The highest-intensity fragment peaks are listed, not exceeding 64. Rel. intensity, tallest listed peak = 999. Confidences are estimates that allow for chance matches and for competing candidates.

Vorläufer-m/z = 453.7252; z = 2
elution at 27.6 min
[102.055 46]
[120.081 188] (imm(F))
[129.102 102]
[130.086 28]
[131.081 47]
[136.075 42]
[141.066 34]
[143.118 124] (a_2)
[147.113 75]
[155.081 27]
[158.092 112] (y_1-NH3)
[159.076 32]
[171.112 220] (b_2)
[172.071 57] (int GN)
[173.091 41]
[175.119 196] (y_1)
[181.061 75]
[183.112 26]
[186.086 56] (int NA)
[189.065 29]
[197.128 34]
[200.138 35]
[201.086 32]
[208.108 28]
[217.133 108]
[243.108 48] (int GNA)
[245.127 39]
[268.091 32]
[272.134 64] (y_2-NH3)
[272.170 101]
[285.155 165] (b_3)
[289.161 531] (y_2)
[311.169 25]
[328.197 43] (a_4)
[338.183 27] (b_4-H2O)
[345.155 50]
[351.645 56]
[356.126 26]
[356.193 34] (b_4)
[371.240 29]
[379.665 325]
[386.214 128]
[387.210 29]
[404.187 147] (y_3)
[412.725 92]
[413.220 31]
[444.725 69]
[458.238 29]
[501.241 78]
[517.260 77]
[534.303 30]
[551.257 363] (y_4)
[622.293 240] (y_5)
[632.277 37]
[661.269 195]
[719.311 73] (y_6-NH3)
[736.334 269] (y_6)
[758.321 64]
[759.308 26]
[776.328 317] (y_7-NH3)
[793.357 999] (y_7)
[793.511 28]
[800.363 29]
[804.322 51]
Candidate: IGNAFDNR (high, 99%)
Explained intensity: 63% | Neutral mass: 905.436 Da | Order not fixed by the main ion series: none

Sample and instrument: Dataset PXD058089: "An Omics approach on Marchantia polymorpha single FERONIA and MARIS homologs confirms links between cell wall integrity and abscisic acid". Origin (species): Marchantia polymorpha. The proteins had been digested by trypsin. Fragment spectra were generated by HCD and measured on Q Exactive Plus.